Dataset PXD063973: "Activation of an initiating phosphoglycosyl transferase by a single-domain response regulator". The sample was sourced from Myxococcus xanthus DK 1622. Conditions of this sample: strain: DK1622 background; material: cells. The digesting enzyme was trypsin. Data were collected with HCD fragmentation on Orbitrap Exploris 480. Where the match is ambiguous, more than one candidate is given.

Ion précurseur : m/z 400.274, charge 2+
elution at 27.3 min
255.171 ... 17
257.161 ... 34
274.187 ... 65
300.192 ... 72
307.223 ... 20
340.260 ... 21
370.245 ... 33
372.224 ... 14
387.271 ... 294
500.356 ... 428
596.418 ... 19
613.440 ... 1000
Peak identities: 257.161 [y2-NH3] | 274.187 [y2] | 300.192 [b3] | 307.223 [y5++] | 340.260 [LLL internal] | 370.245 [y3-NH3] | 387.271 [y3] | 500.356 [y4] | 596.418 [y5-NH3] | 613.440 [y5]
Interpretation: SVLLLVR, confident, 99%
Mods: none
Chemical formula: C37H70N10O9
Bond coverage: 4 of 6
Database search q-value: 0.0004
Organism: Myxococcus xanthus
Precursor neutral mass: 798.533 Da
Order not shown by the fragments: S1-V2, V6-R7